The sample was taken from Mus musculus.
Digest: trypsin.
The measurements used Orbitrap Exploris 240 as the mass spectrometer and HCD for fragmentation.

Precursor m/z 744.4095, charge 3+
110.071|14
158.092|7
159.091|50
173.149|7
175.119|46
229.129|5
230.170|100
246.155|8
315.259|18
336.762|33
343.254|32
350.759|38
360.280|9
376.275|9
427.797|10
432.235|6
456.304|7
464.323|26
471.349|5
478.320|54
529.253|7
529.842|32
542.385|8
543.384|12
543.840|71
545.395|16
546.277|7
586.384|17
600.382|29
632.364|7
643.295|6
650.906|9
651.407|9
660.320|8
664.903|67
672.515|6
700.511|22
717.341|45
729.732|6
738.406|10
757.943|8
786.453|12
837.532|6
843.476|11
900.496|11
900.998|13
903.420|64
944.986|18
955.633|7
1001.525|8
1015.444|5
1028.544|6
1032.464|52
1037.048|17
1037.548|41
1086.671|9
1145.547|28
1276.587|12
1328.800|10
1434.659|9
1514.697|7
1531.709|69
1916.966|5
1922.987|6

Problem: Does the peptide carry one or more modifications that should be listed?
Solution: Yes. The peptide carries the following: a TMT 6/10/11-plex tag on the N-terminus and a TMT 6/10/11-plex tag on K2.

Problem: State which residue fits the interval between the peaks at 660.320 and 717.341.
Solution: Gap 57.021: glycine (G), residue mass 57.021.

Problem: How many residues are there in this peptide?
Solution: It contains 15 residues.

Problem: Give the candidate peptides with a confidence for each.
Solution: [TMT6plex]-LK[TMT6plex]PGTMIEWGNNWAR 99%

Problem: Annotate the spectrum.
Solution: {"158.092": "y1-NH3", "159.091": "imm W", "175.119": "y1", "229.129": "y2-NH3", "230.170": "tag ion", "246.155": "y2", "315.259": "a1", "343.254": "b1", "350.759": "b2++", "427.797": "b4++", "432.235": "y3", "478.320": "b5++", "529.253": "y4-NH3", "543.840": "b6++", "546.277": "y4", "600.382": "b7++", "643.295": "y5-NH3", "660.320": "y5", "664.903": "b8++", "672.515": "a2", "700.511": "b2", "717.341": "y6", "738.406": "precursor-H2O+++", "757.943": "b9++", "786.453": "b10++", "843.476": "b11++", "900.496": "b12++", "900.998": "b12++ isotope", "903.420": "y7", "944.986": "y14++", "955.633": "b5", "1015.444": "y8-NH3", "1032.464": "y8", "1086.671": "b6", "1145.547": "y9", "1276.587": "y10", "1328.800": "b8", "1434.659": "y12", "1531.709": "y13"}

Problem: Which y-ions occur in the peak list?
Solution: y1, y2, y3, y4, y5, y6, y7, y8, y9, y10, y12, y13 and y14.

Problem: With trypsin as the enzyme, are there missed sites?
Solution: Zero.

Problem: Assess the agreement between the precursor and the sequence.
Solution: theoretical_mz=744.4102; error=-0.9 ppm.